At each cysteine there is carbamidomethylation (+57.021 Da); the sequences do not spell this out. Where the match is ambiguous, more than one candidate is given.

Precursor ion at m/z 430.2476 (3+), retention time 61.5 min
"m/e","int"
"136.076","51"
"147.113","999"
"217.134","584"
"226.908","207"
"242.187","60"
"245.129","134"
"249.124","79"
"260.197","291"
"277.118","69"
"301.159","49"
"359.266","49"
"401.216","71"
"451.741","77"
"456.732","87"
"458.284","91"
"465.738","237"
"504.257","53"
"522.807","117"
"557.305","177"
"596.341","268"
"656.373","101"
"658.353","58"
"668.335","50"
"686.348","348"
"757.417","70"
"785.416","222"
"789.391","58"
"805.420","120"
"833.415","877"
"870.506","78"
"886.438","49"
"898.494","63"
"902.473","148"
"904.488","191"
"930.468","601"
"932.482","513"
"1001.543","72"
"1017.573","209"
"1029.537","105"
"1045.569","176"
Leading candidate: PFEARVTEVLK, 0.99
Modifications: none
Molecular formula: C59H97N15O17
Error: +1.8 ppm
Share of listed intensity explained: 53%
Cleavages seen: 8 of 10
Observed mass: 1287.721 Da
Fragment matches: 147.113: y1 | 260.197: y2 | 359.266: y3 | 458.284: y8²⁺ | 522.807: y9²⁺ | 596.341: y10²⁺ | 245.129: b2 | 301.159: b5²⁺ | 401.216: b7²⁺ | 930.468: b8 | 465.738: b8²⁺ | 1029.537: b9 | 242.187: y2-H2O | 456.732: b8-H2O²⁺ | 217.134: a2 | 902.473: a8 | 1001.543: a9 | 249.124: int. FE-CO | 277.118: int. FE | 504.257: int. FEAR

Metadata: Enzymatic digestion was performed using trypsin. MS2 spectra: HCD, acquired on Orbitrap Exploris 480.